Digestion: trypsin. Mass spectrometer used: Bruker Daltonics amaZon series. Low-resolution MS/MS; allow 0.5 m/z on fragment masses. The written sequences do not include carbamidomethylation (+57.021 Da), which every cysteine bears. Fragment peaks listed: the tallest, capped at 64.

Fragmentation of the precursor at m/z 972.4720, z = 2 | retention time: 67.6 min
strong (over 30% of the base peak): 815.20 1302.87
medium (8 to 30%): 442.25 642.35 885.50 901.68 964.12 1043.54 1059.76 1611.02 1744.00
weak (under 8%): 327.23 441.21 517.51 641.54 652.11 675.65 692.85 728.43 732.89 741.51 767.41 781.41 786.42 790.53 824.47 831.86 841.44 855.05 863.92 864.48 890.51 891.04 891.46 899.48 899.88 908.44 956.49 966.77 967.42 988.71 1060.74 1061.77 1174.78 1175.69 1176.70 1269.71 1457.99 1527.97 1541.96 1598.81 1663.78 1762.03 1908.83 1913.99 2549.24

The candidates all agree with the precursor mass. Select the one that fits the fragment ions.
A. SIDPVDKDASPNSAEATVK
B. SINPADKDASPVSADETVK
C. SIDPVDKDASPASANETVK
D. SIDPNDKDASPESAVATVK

Answer: D
How many b and y ions match? 3 for A, 5 for B, 4 for C and 16 for D.

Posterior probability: 0.99
Annotation: {"y5": 517.51, "y7": 675.65, "y9": 901.68, "y10": 988.71, "y11": 1059.76, "y12": 1174.78, "y13": 1302.87, "y13++": 652.11, "y16++": 815.20, "y17": 1744.00, "b6": 642.35, "b8": 885.50, "b9": 956.49, "b10": 1043.54, "b12": 1269.71, "y9-H2O++": 442.25, "y16-H2O": 1611.02, "y11 13C": 1060.74}